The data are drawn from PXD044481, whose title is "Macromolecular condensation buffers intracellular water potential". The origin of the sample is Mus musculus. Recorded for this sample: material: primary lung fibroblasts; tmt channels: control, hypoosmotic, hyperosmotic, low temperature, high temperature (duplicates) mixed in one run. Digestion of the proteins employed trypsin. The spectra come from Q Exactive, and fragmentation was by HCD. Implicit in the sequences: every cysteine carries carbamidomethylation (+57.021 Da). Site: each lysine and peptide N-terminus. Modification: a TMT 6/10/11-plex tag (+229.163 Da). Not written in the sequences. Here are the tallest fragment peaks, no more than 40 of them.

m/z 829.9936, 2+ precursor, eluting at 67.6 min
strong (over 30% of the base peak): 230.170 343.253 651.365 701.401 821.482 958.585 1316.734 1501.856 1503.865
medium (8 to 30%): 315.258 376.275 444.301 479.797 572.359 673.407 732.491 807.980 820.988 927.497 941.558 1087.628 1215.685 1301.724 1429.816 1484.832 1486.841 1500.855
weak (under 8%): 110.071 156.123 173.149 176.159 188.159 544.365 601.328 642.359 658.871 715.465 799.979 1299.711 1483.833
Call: LTQEPESIRK, probability 99%
Modified residues: only the fixed ones
Explained intensity: 69%
Organism: Mus musculus
Measured neutral mass: 1657.973 Da
Order not shown by the fragments: P5-E6, S7-R9
Identified fragments:
mz,ion
230.170,intact tag
315.258,a1
343.253,b1
376.275,y1
444.301,b2
479.797,y6++
544.365,a3
572.359,b3
642.359,b9++
658.871,y9++
673.407,a4
701.401,b4
715.465,y4-NH3
732.491,y4
820.988,p-H2O++
821.482,p-NH3++
927.497,b6
941.558,y6-NH3
958.585,y6
1087.628,y7
1215.685,y8
1299.711,y9-NH3
1316.734,y9